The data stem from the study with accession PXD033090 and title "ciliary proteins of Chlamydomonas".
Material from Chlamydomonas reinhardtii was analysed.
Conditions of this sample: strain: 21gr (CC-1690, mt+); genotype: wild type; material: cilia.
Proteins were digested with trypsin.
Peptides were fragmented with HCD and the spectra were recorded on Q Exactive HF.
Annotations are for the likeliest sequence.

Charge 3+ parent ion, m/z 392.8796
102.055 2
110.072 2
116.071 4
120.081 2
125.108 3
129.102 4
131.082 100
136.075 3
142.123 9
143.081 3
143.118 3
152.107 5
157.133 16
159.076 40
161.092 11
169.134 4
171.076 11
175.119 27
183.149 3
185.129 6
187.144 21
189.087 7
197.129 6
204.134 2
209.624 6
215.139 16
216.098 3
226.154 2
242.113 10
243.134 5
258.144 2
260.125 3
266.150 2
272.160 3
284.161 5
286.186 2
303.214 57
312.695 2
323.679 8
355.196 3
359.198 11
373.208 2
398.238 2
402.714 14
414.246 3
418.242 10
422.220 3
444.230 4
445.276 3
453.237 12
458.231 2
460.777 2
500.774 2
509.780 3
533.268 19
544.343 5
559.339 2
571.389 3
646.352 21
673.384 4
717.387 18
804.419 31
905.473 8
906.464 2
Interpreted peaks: y1 +R 175.12, y2 +K 303.21, y3 +D 418.24, y3++ 209.62, y4 +D 533.27, y5 +L 646.35, y5++ 323.68, y6 +A 717.39, y6++ 359.20, y7 +S 804.42, y7++ 402.71, y8 +T 905.47, y8++ 453.24, y9++ +L 509.78, b2 +SA 159.08, b3 +L 272.16, b4 +T 373.21, y2-NH3 286.19, y8-H2O++ 444.23, y9-H2O++ 500.77, b4-H2O 355.20, a2 131.08, AL-CO internal 157.13, TS-CO internal 161.09, TS-H2O internal 171.08, AL internal 185.13, LT-CO internal 187.14, TS internal 189.09, LT-H2O internal 197.13, LT internal 215.14, TSA-H2O internal 242.11, TSA internal 260.13
Best match: SALTSALDDKR
Confidence: 99%
Mass error: +2.0 ppm | Intensity explained: 83% | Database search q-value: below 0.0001 | Source protein: Tektin (CHLREDRAFT_24358, A8J8F6) | Protein positions: 320-330 | Observed mass: 1175.617 Da